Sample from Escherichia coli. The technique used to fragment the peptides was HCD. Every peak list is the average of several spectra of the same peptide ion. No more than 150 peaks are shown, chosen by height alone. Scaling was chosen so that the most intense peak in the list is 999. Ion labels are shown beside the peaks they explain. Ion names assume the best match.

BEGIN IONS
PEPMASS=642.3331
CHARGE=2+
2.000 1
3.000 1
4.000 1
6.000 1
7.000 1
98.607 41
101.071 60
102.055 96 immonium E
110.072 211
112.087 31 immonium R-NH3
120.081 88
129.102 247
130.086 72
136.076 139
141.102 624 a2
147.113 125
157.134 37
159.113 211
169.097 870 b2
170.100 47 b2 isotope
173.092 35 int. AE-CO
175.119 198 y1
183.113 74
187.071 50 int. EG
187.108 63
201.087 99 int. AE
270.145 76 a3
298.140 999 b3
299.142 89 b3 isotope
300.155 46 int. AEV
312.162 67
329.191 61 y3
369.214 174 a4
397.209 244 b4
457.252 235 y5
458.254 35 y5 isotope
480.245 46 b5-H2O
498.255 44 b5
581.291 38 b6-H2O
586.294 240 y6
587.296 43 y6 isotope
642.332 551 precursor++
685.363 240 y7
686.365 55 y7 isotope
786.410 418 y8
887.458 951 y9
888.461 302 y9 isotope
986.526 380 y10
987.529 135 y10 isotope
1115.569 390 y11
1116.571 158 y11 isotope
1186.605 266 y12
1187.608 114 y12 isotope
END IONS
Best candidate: PAEVTTVEGAGPR [very high]
Backbone bonds with an ion: 10 of 12 | Residues the ladder does not order: G9-A10, G11-P12